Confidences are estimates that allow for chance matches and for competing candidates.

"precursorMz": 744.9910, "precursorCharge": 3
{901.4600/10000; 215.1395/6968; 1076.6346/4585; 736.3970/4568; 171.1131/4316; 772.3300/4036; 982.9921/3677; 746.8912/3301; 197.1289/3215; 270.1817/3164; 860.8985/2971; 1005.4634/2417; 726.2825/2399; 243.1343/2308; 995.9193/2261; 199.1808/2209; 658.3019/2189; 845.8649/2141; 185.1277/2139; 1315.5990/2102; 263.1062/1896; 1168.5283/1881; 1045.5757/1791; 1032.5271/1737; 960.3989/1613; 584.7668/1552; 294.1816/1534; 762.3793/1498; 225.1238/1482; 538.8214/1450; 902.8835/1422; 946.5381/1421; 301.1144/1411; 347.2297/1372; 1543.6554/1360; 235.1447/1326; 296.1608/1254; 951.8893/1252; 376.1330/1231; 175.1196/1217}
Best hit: ELADNFC(+125.05)FYNEHYDSLK - very high, 99%
Chemical formula: C101H137N23O33S
Calculated mass: 2231.9470 Da
Precursor error: +1.9 ppm
Backbone bonds with an ion: 10 of 16
Precursor neutral mass: 2231.951 Da
Identified fragments:
| m/z | ion |
|---|---|
| 347.2297 | y3 |
| 762.3793 | y6 |
| 1005.4634 | y8 |
| 1168.5283 | y9 |
| 584.7668 | y9²⁺ |
| 1315.5990 | y10 |
| 658.3019 | y10²⁺ |
| 1543.6554 | y11 |
| 772.3300 | y11²⁺ |
| 845.8649 | y12²⁺ |
| 902.8835 | y13²⁺ |
| 960.3989 | y14²⁺ |
| 995.9193 | y15²⁺ |
| 243.1343 | b2 |
| 951.8893 | y14-NH3²⁺ |
| 225.1238 | b2-H2O |
| 296.1608 | b3-H2O |
| 215.1395 | a2 |
| 301.1144 | int(ADN) |

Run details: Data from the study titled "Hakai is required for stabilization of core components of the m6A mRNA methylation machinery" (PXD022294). The sample material stems from Drosophila melanogaster. Recorded for this sample: strain: S2R+; material: cells; silac mix: Hakai knockdown (heavy) vs lacZ control knockdown (light), forward. Proteins were subjected to digestion with trypsin. Instrument: Q Exactive Plus, HCD.